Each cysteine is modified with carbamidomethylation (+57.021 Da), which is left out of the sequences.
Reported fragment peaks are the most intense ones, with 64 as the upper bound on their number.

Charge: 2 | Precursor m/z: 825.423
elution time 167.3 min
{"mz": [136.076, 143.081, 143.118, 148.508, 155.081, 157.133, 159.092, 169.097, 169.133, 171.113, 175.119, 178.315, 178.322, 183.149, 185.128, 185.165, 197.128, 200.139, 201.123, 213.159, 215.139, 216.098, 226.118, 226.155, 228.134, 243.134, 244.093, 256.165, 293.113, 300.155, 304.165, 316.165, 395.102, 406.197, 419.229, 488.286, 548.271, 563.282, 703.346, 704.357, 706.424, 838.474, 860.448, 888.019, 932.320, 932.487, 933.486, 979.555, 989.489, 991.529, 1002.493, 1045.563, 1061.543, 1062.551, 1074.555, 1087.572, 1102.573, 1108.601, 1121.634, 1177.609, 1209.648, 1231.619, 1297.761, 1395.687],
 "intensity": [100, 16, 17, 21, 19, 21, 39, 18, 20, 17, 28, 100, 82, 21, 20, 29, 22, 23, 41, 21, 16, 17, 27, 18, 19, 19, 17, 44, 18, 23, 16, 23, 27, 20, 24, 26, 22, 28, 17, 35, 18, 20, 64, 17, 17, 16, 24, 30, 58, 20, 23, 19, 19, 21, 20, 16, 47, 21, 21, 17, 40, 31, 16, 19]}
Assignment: (carb)-VLYEIEGVSEELAR - fairly high
Modified residues: carbamylation on the N-terminus; Elemental formula: C72H116N18O26; Explained intensity: 31%; Backbone bonds with an ion: 9 of 13; Precursor neutral mass: 1648.831 Da; Order not shown by the fragments: G7-V8, S9-E10, E11-A13
What each peak is: imm(Y) (136.076) | y8 (860.448) | y9 (989.489) | y10 (1102.573) | b2 (256.165) | y6 (704.357) | y11 (1231.619) | y1 (175.119) | y4 (488.286) | b3 (419.229) | int(IEG) (300.155) | b4 (548.271) | int(LYE) (406.197) | b1 (143.081)

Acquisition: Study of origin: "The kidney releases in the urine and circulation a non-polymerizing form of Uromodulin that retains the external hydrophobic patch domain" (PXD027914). Experimental condition: organism: Homo sapiens; method: Orbitrap Fusion Lumos, trypsin digest, EThcD. Proteins were proteolysed with trypsin. Fragmentation method: HCD.